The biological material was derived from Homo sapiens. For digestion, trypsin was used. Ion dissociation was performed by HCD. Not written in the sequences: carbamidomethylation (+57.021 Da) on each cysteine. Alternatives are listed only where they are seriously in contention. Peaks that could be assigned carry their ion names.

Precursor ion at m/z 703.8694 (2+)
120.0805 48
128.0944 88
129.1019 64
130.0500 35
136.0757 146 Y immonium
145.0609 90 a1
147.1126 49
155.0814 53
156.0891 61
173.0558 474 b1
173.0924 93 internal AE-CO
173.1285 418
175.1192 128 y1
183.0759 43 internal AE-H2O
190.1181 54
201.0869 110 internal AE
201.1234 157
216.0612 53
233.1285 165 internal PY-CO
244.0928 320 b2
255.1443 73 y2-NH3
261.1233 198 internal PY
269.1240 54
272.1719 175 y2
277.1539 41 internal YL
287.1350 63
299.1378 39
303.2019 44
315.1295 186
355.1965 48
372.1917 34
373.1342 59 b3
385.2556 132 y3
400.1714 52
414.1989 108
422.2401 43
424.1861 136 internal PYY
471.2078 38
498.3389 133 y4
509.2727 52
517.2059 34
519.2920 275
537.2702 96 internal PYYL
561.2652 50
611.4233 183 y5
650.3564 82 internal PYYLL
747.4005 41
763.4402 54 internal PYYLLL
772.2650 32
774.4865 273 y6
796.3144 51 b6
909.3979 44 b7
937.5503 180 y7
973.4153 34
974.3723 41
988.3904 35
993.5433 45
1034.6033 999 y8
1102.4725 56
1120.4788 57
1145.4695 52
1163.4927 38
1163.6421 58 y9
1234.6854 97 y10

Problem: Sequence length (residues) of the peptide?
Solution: Length: 11 residues.

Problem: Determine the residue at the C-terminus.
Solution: The residue is arginine (R).

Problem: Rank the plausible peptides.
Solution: [Carbamyl]-EAEPYYLLLPR [0.99]

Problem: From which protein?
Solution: Autophagy protein 5 (ATG5, Q9H1Y0), residues 31 to 41.

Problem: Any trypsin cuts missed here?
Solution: None.

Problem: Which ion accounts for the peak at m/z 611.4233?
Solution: Identity of m/z 611.4233: y5 - the last 5 residues (LLLPR), charge 1+.

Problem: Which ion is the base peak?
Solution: Peak at m/z 1034.6033, assigned y8: the last 8 residues (PYYLLLPR), charge 1+.